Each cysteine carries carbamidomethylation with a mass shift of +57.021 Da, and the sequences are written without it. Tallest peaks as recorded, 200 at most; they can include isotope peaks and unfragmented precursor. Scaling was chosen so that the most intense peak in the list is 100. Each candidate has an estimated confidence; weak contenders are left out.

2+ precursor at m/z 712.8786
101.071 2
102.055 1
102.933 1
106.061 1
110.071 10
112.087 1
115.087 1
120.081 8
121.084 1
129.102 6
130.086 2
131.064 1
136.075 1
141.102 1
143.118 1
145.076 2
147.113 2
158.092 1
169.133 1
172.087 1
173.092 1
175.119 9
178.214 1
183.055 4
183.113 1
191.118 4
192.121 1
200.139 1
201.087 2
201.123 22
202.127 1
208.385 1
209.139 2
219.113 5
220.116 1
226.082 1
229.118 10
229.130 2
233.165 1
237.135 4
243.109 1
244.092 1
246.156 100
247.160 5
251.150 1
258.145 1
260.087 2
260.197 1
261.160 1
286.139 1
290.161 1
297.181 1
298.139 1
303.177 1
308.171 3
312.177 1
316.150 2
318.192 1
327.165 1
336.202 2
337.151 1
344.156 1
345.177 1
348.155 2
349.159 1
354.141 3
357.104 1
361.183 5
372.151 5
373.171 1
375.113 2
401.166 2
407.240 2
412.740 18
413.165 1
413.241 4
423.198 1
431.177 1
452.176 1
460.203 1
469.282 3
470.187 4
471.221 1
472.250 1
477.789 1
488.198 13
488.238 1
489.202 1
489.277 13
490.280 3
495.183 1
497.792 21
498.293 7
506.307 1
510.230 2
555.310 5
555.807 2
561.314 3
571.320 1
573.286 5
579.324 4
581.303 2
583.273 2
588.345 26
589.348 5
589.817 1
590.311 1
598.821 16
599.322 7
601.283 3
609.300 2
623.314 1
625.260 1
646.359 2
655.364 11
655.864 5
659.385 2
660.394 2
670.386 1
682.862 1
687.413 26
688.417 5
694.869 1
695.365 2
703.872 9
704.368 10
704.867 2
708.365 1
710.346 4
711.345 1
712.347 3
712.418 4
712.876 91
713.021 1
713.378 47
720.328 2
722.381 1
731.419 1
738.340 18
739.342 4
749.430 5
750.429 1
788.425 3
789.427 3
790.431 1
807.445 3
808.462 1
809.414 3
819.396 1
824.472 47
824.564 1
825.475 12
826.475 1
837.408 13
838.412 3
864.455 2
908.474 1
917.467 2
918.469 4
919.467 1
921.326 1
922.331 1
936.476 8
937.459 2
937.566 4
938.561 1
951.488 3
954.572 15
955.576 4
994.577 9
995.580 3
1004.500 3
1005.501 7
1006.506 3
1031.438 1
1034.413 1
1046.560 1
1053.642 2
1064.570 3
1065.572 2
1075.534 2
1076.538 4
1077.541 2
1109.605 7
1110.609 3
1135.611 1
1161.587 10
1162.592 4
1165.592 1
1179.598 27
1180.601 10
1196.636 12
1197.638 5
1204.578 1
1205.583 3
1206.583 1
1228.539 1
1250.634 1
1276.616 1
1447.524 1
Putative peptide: DLSDGIHVVKDAR
P(correct): 0.99
PTMs: none; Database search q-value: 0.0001; Stretches of unproven order: none
Peak annotations:
  110.07 imm. H
  112.09 imm. R-NH3
  158.09 y1-NH3
  175.12 y1
  201.12 a2
  202.13 a2 13C
  209.14 HV-CO internal
  229.12 b2
  229.13 y2-NH3
  237.14 HV internal
  246.16 y2
  247.16 y2 13C
  251.15 IH internal
  260.09 SDG internal
  286.14 DGI internal
  298.14 b3-H2O
  308.17 GIH internal
  316.15 b3
  336.20 HVV internal
  344.16 y3-NH3
  361.18 y3
  373.17 LSDG internal
  407.24 GIHV internal
  412.74 y7^2+
  413.17 b4-H2O
  413.24 y7^2+ 13C
  423.20 DGIH internal
  431.18 b4
  460.20 a5
  469.28 y8^2+
  470.19 b5-H2O
  472.25 y4-NH3
  488.20 b5
  489.20 b5 13C
  489.28 y4
  490.28 y4 13C
  497.79 y9^2+
  498.29 y9^2+ 13C
  555.31 y10^2+
  555.81 y10^2+ 13C
  571.32 y5-NH3
  573.29 a6
  581.30 b11-H2O^2+
  583.27 b6-H2O
  588.35 y5
  589.35 y5 13C
  589.82 y11-H2O^2+
  598.82 y11^2+
  599.32 y11^2+ 13C
  601.28 b6
  646.36 y12-H2O^2+
  655.36 y12^2+
  655.86 y12^2+ 13C
  670.39 y6-NH3
  687.41 y6
  688.42 y6 13C
  703.87 prec-H2O^2+
  704.37 prec-NH3^2+
  704.87 prec-NH3^2+ 13C
  710.35 a7
  711.35 a7 13C
  712.88 prec^2+
  713.38 prec^2+ 13C
  720.33 b7-H2O
  738.34 b7
  739.34 b7 13C
  807.45 y7-NH3
  809.41 a8
  819.40 b8-H2O
  824.47 y7
  825.48 y7 13C
  826.48 y7 13C2
  837.41 b8
  838.41 b8 13C
  918.47 b9-H2O
  919.47 b9-H2O 13C
  936.48 b9
  994.58 y9
  995.58 y9 13C
  1046.56 b10-H2O
  1064.57 b10
  1065.57 b10 13C
  1109.61 y10
  1110.61 y10 13C
  1161.59 b11-H2O
  1162.59 b11-H2O 13C
  1179.60 b11
  1180.60 b11 13C
  1196.64 y11
  1197.64 y11 13C
  1250.63 b12
Looks chimeric with: FAEASEEAVSVQR/2 at m/z 711.85, with b2 219.11, y2 303.18, b3 348.16, y6 659.39, y7 788.43, y8 917.47, y9 1004.50, y10 1075.53, y11 1204.58

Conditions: The sample was taken from Homo sapiens. Sample conditions: material: right atrium biopsy; clinical group: mitral valve regurgitation; fraction: 2. Protein digestion was performed with trypsin. Tandem mass spectra were obtained on Q Exactive by means of HCD fragmentation.